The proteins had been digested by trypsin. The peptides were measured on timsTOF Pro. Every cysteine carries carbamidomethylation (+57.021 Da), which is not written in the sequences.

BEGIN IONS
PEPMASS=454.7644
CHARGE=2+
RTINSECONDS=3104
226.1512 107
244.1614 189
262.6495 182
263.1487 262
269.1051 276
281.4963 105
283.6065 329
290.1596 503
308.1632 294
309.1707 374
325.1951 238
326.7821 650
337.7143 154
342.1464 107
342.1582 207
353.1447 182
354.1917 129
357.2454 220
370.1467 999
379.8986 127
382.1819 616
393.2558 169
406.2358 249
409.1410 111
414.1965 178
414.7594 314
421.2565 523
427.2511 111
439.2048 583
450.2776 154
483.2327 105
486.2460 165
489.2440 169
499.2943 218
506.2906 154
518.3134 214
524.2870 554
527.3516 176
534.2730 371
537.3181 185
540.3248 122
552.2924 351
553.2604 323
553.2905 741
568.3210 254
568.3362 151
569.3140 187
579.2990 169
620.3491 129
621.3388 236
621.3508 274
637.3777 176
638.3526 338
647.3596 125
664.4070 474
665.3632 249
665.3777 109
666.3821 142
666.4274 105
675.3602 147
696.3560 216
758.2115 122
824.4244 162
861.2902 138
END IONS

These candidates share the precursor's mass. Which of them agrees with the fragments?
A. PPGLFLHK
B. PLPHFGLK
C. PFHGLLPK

PFHGLLPK, labeled C. Per candidate, the matched b and y ions number 0 for A, 0 for B and 8 for C.

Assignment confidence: 0.95
Explained peaks: y2 = 244.1614 | y3 = 357.2454 | y5 = 527.3516 | y6 = 664.4070 | y7^2 = 406.2358 | b3 = 382.1819 | b4 = 439.2048 | b5 = 552.2924 | b6 = 665.3777 | y2-H2O = 226.1512 | b5-H2O = 534.2730 | b6-H2O = 647.3596 | a3 = 354.1917 | a6 = 637.3777